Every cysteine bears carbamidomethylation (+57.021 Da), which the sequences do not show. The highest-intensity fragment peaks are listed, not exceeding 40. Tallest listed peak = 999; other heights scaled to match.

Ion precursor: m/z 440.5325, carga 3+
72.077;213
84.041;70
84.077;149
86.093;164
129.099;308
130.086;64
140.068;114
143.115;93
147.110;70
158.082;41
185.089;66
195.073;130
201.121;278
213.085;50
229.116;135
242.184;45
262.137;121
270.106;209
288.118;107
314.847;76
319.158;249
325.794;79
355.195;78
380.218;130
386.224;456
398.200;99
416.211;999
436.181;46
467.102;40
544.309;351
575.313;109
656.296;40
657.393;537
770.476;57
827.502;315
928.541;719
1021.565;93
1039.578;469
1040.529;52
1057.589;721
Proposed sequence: ETLDDSPYSHR - 60%
Ions assigned:
mz,ion
213.09,b2-H2O+

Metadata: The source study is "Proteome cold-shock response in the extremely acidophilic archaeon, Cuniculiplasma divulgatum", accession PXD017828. The specimen is from Cuniculiplasma divulgatum. Sample conditions: strain: S5 (JCM 30642T); material: cells; medium: modified DSMZ medium 88. Proteins were proteolysed with trypsin.